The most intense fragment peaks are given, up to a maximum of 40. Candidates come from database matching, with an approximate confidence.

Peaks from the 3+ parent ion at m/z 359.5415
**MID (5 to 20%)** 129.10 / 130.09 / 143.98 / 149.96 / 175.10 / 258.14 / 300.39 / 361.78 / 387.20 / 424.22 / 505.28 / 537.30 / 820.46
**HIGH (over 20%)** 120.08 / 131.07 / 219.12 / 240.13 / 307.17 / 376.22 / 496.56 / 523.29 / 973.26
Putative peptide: QKPSIFTQK
ID confidence: good, 90%
Alternative assignments: n/a
Modified residues: none | Chemical formula: C49H81N13O14 | Precursor mass error: +0.1 ppm | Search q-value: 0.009 | Neutral mass: 1075.603 Da | Order not shown by the fragments: Q1-K2, P3-I5, T7-K9
Fragment matches: 376.22 [y3] | 523.29 [y4] | 820.46 [y7] | 129.10 [y1-H2O] | 130.09 [y1-NH3] | 258.14 [y2-NH3] | 505.28 [y4-H2O] | 240.13 [b2-NH3] | 120.08 [b2-H2O++] | 424.22 [b4-NH3] | 537.30 [b5-NH3]

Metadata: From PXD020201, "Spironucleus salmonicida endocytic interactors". In terms of species, the sample is from Spironucleus salmonicida. The sample: extract: native anti-HA co-immunoprecipitation eluate. Protease used: trypsin. Spectrometer: Orbitrap Fusion Lumos.